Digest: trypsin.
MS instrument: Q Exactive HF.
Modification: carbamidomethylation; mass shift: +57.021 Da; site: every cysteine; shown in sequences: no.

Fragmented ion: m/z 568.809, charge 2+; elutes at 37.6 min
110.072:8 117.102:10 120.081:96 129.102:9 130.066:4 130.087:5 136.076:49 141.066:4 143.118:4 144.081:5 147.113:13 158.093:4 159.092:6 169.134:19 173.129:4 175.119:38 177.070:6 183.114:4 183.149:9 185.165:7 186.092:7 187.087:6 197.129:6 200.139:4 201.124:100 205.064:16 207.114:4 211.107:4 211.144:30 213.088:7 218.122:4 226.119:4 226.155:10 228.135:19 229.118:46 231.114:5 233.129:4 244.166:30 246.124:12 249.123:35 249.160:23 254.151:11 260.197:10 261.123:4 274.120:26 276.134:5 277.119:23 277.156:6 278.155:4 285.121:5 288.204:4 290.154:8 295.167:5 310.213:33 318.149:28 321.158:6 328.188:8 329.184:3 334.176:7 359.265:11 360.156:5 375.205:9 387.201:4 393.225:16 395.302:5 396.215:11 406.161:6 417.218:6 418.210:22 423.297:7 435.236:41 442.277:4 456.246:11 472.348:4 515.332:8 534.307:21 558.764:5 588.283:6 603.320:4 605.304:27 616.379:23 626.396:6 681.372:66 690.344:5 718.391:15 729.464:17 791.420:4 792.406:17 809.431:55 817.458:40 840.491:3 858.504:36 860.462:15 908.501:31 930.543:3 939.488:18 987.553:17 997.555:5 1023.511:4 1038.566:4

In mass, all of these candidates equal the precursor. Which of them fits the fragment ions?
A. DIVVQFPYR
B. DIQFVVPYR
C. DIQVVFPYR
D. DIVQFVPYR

D
Counting the matched b and y ions gives 6 for A, 6 for B, 6 for C and 10 for D.

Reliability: almost certain
Annotated peaks: 120.08 is F immonium, 136.08 is Y immonium, 158.09 is y1-17, 169.13 is internal VP-28, 175.12 is y1, 197.13 is internal VP, 200.14 is internal VQ-28, 201.12 is a2, 211.11 is b2-18, 228.14 is internal VQ, 229.12 is b2, 233.13 is internal PY-28, 261.12 is internal PY, 276.13 is internal QF, 321.16 is y2-17, 328.19 is b3, 375.21 is internal VQF, 418.21 is y3-17, 435.24 is y3, 456.25 is b4, 534.31 is y4, 603.32 is b5, 681.37 is y5, 792.41 is y6-17, 809.43 is y6, 908.50 is y7
Probable co-eluting peptide: FEELTNLIR (2+), giving 277.12 is b2, 288.20 is y2, 406.16 is b3, 515.33 is y4, 616.38 is y5, 729.46 is y6, 858.50 is y7, 987.55 is y8